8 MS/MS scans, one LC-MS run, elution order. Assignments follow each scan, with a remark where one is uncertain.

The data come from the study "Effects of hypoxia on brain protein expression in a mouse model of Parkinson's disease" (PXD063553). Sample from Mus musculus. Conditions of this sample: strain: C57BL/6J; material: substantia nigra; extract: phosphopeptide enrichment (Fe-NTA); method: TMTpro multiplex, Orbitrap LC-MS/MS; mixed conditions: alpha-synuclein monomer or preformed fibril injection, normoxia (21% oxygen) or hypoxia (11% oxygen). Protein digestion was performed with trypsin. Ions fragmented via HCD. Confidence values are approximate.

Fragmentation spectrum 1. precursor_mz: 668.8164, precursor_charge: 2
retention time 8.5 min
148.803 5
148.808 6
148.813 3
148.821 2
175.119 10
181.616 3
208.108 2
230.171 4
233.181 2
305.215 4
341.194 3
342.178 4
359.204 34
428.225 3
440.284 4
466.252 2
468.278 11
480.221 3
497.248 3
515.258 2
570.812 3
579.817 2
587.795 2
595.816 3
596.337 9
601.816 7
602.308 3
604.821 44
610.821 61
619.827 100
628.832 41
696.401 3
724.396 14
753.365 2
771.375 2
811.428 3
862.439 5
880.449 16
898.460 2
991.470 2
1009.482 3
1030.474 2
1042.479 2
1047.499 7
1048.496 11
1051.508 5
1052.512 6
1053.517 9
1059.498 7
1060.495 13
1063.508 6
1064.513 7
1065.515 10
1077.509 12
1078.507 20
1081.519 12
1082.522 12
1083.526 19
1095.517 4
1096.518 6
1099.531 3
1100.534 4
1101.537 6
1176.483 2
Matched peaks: 619.827 parent-H3PO4++, 359.204 y3, 880.449 b5-H3PO4, 724.396 b3, 468.278 b1, 175.119 y1, 596.337 b2, 342.178 y3-NH3, 305.215 whole tag, 440.284 a1, 428.225 y4-H3PO4, 341.194 y3-H2O, 811.428 b4, 696.401 a3, 771.375 y7-H3PO4, 515.258 y5-H3PO4
First choice: (+304.21)-YQQSS(+79.97)PSR (very strong)
Calculated mass: 1335.6145 Da
Precursor error: +2.8 ppm
Intensity explained: 36%
Bonds covered: 6 of 7
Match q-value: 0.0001

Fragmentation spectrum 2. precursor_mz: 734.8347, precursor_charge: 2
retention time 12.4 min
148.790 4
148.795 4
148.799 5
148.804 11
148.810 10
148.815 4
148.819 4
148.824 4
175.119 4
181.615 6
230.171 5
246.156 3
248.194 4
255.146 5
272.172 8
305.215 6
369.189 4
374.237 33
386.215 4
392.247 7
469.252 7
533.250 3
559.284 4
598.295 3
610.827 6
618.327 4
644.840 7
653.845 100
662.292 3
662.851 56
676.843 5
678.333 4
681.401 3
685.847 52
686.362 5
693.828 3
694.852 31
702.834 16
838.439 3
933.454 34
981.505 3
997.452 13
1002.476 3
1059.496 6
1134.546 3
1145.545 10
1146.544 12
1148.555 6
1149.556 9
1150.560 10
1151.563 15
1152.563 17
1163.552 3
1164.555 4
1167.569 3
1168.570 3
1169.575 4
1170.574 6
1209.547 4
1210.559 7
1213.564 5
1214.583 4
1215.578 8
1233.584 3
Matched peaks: 685.847 parent-H3PO4++, 933.454 y8-CH4SO, 702.834 parent-CH4SO++, 997.452 y8, 272.172 y2, 469.252 y4-CH4SO, 305.215 whole tag, 255.146 y2-NH3, 175.119 y1, 386.215 y3, 369.189 y3-NH3, 838.439 b5-H3PO4, 533.250 y4, 598.295 y5-CH4SO, 662.292 y5
First choice: (+304.21)-S(+79.97)PTHEM(+15.99)NPR (very strong)
Calculated mass: 1467.6502 Da
Precursor error: +3.1 ppm
Intensity explained: 26%
Bonds covered: 6 of 8
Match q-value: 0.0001
From protein: Opalin (Opalin, Q7M750)

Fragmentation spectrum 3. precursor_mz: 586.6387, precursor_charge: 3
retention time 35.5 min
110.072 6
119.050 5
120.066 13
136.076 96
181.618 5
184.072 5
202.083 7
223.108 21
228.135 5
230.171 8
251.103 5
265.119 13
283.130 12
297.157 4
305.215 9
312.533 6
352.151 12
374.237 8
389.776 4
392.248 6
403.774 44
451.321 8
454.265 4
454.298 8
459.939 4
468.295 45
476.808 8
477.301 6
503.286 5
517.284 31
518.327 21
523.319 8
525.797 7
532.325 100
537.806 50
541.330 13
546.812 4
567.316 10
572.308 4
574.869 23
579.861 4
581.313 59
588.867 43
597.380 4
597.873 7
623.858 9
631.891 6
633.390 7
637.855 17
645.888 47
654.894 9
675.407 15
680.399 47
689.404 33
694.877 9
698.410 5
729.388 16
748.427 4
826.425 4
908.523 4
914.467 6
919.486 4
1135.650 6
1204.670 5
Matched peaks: 532.325 b4-H3PO4++, 136.076 immonium Y, 581.313 b4++, 645.888 b6-H3PO4++, 468.295 b3-H3PO4++, 403.774 b2-H3PO4++, 588.867 b5-H3PO4++, 689.404 b7-H3PO4++, 517.284 b3++, 223.108 internal SY-CO, 637.855 b5++, 729.388 b7-H2O++, 265.119 y2-H2O, 120.066 y1, 283.130 y2, 352.151 y3-H2O, 694.877 b6++, 305.215 whole tag, 202.083 internal NS, 184.072 internal NS-H2O, 251.103 internal SY, 228.135 internal LN, 572.308 b4-H2O++
First choice: (+304.21)-S(+79.97)K(+304.21)EQLNSYT (very strong)
Calculated mass: 1756.8894 Da
Precursor error: +2.8 ppm
Intensity explained: 63%
Bonds covered: 6 of 8
From protein: Neuronal membrane glycoprotein M6-b (Gpm6b, P35803)

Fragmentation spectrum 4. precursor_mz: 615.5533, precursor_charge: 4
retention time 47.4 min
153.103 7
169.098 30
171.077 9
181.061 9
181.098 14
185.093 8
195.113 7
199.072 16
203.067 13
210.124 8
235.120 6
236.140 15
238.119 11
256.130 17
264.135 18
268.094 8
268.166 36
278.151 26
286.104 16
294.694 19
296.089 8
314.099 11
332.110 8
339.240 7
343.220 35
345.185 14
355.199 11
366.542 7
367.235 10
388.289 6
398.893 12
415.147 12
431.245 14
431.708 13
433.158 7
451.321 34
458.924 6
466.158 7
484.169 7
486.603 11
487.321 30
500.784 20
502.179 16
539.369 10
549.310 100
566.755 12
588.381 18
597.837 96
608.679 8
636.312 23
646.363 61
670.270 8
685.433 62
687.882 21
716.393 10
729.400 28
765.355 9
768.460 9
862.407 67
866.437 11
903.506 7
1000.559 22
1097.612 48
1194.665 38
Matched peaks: 549.310 y7++, 597.837 y8++, 685.433 y3, 646.363 y9++, 1097.612 y7, 1194.665 y8, 268.166 internal PAV, 343.220 y3++, 451.321 y1, 169.098 internal PA, 1000.559 y6, 687.882 y10-H3PO4++, 500.784 y6++, 294.694 y2++, 588.381 y2, 256.130 internal SPA, 502.179 b5-H2O, 199.072 b2-H2O, 431.245 y9+++, 203.067 internal SD, 415.147 b4-H2O, 398.893 y8+++, 238.119 internal SPA-H2O, 355.199 internal SPAV, 314.099 b3-H2O, 367.235 internal PAVV, 670.270 b7-H2O, 185.093 internal SP, 332.110 b3, 366.542 y7+++, 433.158 b4, 195.113 internal PP, 903.506 y5, 235.120 internal PH
First choice: (+42.01)-SSDTSPAVVTT(+79.97)PPPPSMPHK(+304.21) (moderate); or (+42.01)-SSDTS(+79.97)PAVVTTPPPPSMPHK(+304.21) (very weak)
Too few site-determining ions to place the modification firmly.
From protein: Gamma-adducin (Add3, Q9QYB5)

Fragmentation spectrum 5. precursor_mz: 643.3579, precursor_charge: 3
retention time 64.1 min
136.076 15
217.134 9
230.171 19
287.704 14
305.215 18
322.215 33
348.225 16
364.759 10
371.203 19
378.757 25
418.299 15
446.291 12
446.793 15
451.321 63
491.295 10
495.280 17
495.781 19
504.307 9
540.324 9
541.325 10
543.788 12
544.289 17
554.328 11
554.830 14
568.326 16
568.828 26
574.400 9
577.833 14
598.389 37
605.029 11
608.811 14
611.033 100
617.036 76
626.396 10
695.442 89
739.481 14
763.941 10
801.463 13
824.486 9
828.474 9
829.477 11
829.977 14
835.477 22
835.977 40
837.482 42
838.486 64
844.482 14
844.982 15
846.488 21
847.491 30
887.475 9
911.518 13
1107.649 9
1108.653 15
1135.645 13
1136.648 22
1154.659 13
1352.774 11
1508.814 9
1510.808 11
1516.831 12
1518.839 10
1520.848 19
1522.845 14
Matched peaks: 695.442 y3, 451.321 y1, 598.389 y2, 322.215 b3-H3PO4++, 378.757 b4-H3PO4++, 371.203 b3++, 305.215 whole tag, 568.326 b7-H3PO4++, 348.225 y3++, 418.299 b1, 136.076 immonium Y, 287.704 b2++, 911.518 y5, 1135.645 b7-H3PO4, 543.788 b6-H2O++, 824.486 y4, 574.400 b2
First choice: (+304.21)-IRS(+79.97)LYSEPFK(+304.21) (very strong)
Calculated mass: 1927.0465 Da
Precursor error: +2.8 ppm
Intensity explained: 32%
Bonds covered: 8 of 9
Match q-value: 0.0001
From protein: Microtubule-associated protein 6 (Map6, Q7TSJ2)

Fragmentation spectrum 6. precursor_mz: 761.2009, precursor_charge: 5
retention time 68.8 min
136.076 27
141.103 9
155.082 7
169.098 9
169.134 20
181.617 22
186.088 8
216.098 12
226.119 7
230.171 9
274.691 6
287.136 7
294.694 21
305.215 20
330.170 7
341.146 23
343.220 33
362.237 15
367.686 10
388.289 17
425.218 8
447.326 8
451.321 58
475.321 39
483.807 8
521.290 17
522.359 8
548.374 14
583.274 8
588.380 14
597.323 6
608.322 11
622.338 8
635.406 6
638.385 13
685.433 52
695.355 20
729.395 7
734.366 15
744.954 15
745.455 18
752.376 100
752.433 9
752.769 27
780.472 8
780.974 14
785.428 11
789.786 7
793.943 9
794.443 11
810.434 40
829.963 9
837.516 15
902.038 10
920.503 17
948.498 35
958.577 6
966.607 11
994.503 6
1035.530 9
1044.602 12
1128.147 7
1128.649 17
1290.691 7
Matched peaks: 752.376 b5, 451.321 y1, 685.433 y3, 948.498 b7, 343.220 y3++, 341.146 internal PAGD, 294.694 y2++, 695.355 b4, 305.215 whole tag, 745.455 y11-H3PO4++ isotope, 521.290 b2, 1128.649 y19-H3PO4++ isotope, 920.503 a7, 744.954 y11-H3PO4++, 734.366 b5-H2O, 780.974 y12-H3PO4++ isotope, 588.380 y2, 216.098 internal SQ, 608.322 b3, 966.607 y6, 794.443 y11++ isotope, 785.428 y11-NH3++, 793.943 y11++, 141.103 internal PA-CO, 169.098 internal PA, 1035.530 b8, 780.472 y12-H3PO4++, 583.274 internal PAGDLE, 186.088 internal GQ, 483.807 y6++, 287.136 internal QTG, 155.082 internal GP, 1128.147 y19-H3PO4++, 226.119 internal QP
First choice: (+304.21)-TDSSGPVSQTGQPAGDLELAPSRLS(+79.97)PALPHK(+304.21) (moderate); or (+304.21)-TDSSGPVSQTGQPAGDLELAPS(+79.97)RLSPALPHK(+304.21) (very weak)
Too few site-determining ions to place the modification firmly.
From protein: Rho guanine nucleotide exchange factor 26 (Arhgef26, D3YYY8)

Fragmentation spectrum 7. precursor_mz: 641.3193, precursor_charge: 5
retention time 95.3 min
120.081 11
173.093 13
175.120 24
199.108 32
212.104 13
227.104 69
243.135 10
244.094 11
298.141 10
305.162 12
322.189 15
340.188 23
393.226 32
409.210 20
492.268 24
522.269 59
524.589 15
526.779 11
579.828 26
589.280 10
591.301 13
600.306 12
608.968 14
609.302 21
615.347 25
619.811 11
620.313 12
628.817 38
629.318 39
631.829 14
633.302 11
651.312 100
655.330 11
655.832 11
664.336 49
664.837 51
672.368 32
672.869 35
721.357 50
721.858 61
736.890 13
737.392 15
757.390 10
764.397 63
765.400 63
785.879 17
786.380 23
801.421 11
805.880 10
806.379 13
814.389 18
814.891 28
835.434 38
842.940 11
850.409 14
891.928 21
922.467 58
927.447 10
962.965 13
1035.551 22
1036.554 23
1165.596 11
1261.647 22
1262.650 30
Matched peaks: 651.312 y5, 227.104 internal PE, 765.400 b12-H3PO4++, 764.397 y6, 721.858 b10++ isotope, 522.269 y4, 922.467 y8, 664.837 b9++ isotope, 721.357 b10++, 664.336 b9++, 629.318 b8++ isotope, 628.817 b8++, 835.434 y7, 672.869 b10-H3PO4++ isotope, 393.226 y3, 199.108 internal PE-CO, 672.368 b10-H3PO4++, 1262.650 y11 isotope, 814.891 b12++ isotope, 579.828 b8-H3PO4++, 615.347 b9-H3PO4++, 175.120 y1, 492.268 b5++, 340.188 internal PEL, 786.380 b11++ isotope, 1036.554 y9 isotope, 1261.647 y11, 1035.551 y9, 814.389 b12++, 785.879 b11++, 322.189 y2, 737.392 b11-H3PO4++ isotope, 736.890 b11-H3PO4++, 173.093 internal AT, 806.379 b12-NH3++ isotope, 962.965 b16-NH3++, 591.301 b7-H2O++, 600.306 b7++, 305.162 y2-NH3, 620.313 b8-H2O++ isotope, 120.081 immonium F, 655.832 b9-H2O++ isotope, 619.811 b8-H2O++, 526.779 b6-H2O++, 633.302 y5-H2O, 655.330 b9-H2O++, 244.094 internal NE, 805.880 b12-NH3++, 243.135 internal LE, 298.141 internal APE
First choice: (+304.21)-RLS(+79.97)LESEGANEGATAAPELSALEEAFR (strong); or (+304.21)-RLSLES(+79.97)EGANEGATAAPELSALEEAFR (very weak)
Too few site-determining ions to place the modification firmly.
Calculated mass: 3201.5516 Da
Precursor error: +2.7 ppm
Intensity explained: 88%
Bonds covered: 17 of 26
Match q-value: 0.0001
From protein: Tubulin polymerization-promoting protein (Tppp, Q7TQD2)

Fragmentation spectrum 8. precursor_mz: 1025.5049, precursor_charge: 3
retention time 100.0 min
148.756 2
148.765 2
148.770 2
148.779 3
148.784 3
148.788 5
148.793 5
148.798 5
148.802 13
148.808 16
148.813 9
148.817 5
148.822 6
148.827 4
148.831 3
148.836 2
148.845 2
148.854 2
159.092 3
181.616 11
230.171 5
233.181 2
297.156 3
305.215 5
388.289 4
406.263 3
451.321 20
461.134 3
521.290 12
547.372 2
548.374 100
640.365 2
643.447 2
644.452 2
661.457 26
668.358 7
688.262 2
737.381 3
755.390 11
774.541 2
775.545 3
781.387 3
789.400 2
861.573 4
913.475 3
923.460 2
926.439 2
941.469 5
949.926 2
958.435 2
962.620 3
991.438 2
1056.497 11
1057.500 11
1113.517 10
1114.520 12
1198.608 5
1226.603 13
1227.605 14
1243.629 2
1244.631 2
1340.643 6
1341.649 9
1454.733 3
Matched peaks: 548.374 y2, 661.457 y3, 451.321 y1, 1227.605 b8 isotope, 1226.603 b8, 521.290 b2, 1114.520 b7 isotope, 1057.500 b6 isotope, 755.390 b4, 1056.497 b6, 1113.517 b7, 1341.649 b9 isotope, 668.358 b3, 1340.643 b9, 305.215 whole tag, 941.469 b5, 1198.608 a8, 861.573 y5, 913.475 a5, 159.092 immonium W, 737.381 b4-H2O, 406.263 b1, 962.620 y6, 923.460 b5-H2O, 774.541 y4, 643.447 y3-H2O, 640.365 a3
First choice: (+304.21)-TDFSWDGINLS(+79.97)M(+15.99)EDTTSILPK(+304.21) (moderate); or (+304.21)-TDFSWDGINLSM(+15.99)EDT(+79.97)TSILPK(+304.21) (very weak)
Too few site-determining ions to place the modification firmly.
From protein: Protein FAM131B (Fam131b, Q3TY60)